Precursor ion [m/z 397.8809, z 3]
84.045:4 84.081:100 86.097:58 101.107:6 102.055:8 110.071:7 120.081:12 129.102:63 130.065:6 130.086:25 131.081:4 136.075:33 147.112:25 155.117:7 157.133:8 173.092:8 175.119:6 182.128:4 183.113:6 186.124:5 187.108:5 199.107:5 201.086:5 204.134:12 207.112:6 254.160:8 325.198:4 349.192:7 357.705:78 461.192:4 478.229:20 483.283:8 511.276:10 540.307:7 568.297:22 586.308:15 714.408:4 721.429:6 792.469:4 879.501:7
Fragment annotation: 147.112 (y1 +K); 204.134 (y2 +G); 714.408 (y6); 357.705 (y6(2+)); 478.229 (b4); 129.102 (y1-18); 130.086 (y1-17); 186.124 (y2-18); 187.108 (y2-17); 349.192 (y6-17(2+)); 182.128 (b2-18); 183.113 (b2-17); 101.107 (a1); 325.198 (internal PRA); 511.276 (internal PRAW); 568.297 (internal PRAWG); 84.081 (imm(K-17)); 136.075 (imm(Y))
Match: KAYDPRAWGK - 0.90
Modified residues: none
Chemical formula: C55H82N16O14
Calculated mass: 1190.6196 Da
Mass error: +1.0 ppm
Intensity explained: 68%
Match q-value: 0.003

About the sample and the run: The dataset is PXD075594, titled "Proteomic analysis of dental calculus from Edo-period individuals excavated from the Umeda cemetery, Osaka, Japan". Experimental condition: organism: Homo sapiens; material: dental calculus (archaeological). Protease for the digest: trypsin. Mass spectrometer: Q Exactive Plus. Fragmentation method: HCD.